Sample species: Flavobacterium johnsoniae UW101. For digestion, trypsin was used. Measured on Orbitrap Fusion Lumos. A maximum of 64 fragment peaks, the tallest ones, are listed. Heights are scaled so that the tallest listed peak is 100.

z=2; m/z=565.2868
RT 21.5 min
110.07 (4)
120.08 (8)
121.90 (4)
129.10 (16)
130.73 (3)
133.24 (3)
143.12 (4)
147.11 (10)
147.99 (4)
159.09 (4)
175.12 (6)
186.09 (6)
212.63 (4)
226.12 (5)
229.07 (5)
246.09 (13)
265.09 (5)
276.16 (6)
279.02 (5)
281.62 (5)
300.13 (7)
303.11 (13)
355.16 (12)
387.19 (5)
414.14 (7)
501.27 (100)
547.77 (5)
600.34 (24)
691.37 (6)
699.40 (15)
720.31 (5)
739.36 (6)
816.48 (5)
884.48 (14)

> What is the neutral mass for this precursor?
1128.559 Da. Working: subtract the proton mass 1.00728 from the m/z, then multiply by 2.

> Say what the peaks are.
147.11 (y1 +K), 276.16 (y2 +E), 501.27 (y4 +PQ), 600.34 (y5 +V), 699.40 (y6 +V), 884.48 (y8 +GQ), 246.09 (b2 +MN), 303.11 (b3 +G), 129.10 (y1-H2O), 387.19 (y3-NH3), 229.07 (b2-NH3), 414.14 (b4-NH3), 186.09 (int. GQ), 226.12 (int. PQ), 300.13 (int. NGQ), 355.16 (int. PQE)

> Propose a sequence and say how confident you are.
MNGQVVPQEK
Estimated confidence: 0.99

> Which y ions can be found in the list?
y1, y2, y4, y5, y6 and y8.

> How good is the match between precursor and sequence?
From the calculated m/z, 565.2871, an error of -0.6 ppm follows.

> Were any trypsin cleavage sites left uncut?
There are none.

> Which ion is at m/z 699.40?
m/z 699.40 corresponds to y6, i.e. the last 6 residues (VVPQEK), charge 1+.